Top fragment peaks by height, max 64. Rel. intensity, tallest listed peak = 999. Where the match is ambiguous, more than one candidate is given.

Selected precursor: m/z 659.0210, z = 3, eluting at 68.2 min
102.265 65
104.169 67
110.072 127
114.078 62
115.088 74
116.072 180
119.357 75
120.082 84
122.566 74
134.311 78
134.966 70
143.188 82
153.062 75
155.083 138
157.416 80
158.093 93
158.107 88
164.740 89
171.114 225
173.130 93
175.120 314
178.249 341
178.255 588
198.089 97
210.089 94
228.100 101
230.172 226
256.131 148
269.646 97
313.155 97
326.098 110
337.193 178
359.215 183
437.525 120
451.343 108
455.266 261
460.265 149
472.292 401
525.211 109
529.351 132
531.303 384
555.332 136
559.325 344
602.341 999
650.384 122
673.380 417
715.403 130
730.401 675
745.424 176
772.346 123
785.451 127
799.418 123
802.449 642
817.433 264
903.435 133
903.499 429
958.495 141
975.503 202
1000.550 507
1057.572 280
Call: [TMT6plex]-ETAAAGSTGPTGSVSPLSR
Posterior probability: 99%
Other contenders: none in contention
Elemental formula: C79[13C]4H140N23[15N]O31
Calculated mass: 1974.0221 Da
Intensity explained: 61%
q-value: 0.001
Species: Desulfitobacterium hafniense
Order not shown by the fragments: S13-V14, P16-S18
Peak annotations:
175.120	y1 +R
472.292	y4 +PLS
559.325	y5 +S
745.424	y7 +SV
802.449	y8 +G
903.499	y9 +T
1000.550	y10 +P
1057.572	y11 +G
359.215	b1 +[TMT6plex]-E
460.265	b2 +T
531.303	b3 +A
602.341	b4 +A
673.380	b5 +A
730.401	b6 +G
817.433	b7 +S
975.503	b9 +TG
158.093	y1-NH3
455.266	y4-NH3
799.418	b7-H2O
155.083	GP internal
256.131	TGP internal
313.155	GPTG internal
230.172	tag ion

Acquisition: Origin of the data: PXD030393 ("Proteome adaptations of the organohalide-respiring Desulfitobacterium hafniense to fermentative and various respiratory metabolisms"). Sample organism: Desulfitobacterium hafniense DCB-2. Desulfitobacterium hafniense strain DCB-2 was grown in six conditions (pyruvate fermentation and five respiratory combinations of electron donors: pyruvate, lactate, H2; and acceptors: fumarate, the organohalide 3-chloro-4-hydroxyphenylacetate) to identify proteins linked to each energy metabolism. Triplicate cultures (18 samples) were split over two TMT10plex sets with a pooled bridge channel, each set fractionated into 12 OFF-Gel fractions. Sample details: strain: DCB-2; material: cells; extract: OFF-Gel peptide fraction; fraction: 08. Enzymatic digestion was performed using trypsin. Fragmentation: HCD; instrument: Orbitrap Fusion Lumos.